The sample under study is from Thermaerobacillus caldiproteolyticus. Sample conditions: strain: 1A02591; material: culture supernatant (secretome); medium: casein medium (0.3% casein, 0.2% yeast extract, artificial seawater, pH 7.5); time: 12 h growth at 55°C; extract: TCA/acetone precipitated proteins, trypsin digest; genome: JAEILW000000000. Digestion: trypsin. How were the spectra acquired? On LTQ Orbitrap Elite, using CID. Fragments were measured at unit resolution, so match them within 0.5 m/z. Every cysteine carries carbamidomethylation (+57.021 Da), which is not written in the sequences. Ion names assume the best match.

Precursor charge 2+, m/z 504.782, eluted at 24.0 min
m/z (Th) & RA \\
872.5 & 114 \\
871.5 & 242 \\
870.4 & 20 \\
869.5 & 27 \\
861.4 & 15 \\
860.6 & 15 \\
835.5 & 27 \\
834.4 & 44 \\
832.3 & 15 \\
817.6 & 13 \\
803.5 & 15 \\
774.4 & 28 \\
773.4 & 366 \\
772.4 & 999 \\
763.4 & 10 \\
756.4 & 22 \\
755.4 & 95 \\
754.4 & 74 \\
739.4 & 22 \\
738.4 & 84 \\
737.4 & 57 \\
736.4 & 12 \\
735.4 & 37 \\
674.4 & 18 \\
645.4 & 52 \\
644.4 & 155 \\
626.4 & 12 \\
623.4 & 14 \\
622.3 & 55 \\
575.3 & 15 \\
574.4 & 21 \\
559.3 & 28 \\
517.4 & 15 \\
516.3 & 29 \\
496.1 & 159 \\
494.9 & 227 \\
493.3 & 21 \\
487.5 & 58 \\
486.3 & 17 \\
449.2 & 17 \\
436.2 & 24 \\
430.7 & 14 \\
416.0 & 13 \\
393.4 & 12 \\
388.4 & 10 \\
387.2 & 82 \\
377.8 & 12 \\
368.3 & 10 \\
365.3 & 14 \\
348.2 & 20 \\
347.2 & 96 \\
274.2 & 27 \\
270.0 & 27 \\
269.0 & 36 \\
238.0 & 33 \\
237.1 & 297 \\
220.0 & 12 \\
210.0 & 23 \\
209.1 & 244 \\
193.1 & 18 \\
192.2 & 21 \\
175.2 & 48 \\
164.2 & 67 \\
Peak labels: 175.2 y1+ +R, 274.2 y2+ +V, 387.2 y3+ +L, 516.3 y4+ +E, 644.4 y5+ +Q, 772.4 y6+ +Q, 871.5 y7+ +V, 237.1 b2+ +HV, 493.3 b4+ +QQ, 622.3 b5+ +E, 735.4 b6+ +L, 834.4 b7+ +V, 754.4 y6-H2O+, 755.4 y6-NH3+, 347.2 b3-H2O+, 209.1 a2+, 623.4 b5+ iso1, 645.4 y5+ iso1, 736.4 b6+ iso1, 756.4 y6-NH3+ iso1, 773.4 y6+ iso1, 835.5 b7+ iso1, 872.5 y7+ iso1
Top hit: HVQQELVR
Estimated confidence: very strong
Calculated monoisotopic mass: 1007.5512 Da
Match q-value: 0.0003
Observed mass: 1007.549 Da
Order not fixed by the main ion series: none